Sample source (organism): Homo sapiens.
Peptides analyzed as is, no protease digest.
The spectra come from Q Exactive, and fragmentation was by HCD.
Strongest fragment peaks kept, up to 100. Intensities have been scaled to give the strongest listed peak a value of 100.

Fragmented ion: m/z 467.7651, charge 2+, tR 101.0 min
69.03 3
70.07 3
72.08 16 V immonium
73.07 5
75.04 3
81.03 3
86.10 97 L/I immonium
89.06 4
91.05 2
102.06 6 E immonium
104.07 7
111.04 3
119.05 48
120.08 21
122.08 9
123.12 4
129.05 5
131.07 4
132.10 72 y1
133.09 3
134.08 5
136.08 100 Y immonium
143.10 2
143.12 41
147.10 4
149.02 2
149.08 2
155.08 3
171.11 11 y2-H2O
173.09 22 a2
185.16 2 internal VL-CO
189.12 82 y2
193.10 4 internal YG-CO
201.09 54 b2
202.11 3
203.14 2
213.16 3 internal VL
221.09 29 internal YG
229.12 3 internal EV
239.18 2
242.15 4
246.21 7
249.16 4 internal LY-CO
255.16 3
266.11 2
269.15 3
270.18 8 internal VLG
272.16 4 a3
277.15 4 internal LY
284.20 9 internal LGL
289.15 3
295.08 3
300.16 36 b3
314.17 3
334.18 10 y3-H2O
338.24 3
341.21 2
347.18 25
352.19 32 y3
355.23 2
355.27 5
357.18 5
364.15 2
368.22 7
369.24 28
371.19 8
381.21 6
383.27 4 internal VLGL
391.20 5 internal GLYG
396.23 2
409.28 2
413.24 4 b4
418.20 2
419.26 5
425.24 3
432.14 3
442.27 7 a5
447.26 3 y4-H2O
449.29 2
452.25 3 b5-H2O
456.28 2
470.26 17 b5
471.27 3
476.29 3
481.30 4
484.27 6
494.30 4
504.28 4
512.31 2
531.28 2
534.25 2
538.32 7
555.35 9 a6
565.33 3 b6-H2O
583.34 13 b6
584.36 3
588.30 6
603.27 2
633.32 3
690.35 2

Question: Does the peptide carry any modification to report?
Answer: None to report.

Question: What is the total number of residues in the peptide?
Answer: A total of 9 residues.

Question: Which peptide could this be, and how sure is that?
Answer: AEVLGLYGL (99%)

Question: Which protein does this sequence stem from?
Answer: V-type proton ATPase 16 kDa proteolipid subunit c (ATP6V0C, P27449), residues 138 to 146.

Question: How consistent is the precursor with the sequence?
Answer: Using the theoretical m/z of 467.7658, one obtains an error of -1.6 ppm.

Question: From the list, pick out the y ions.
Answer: y1, y2 and y3.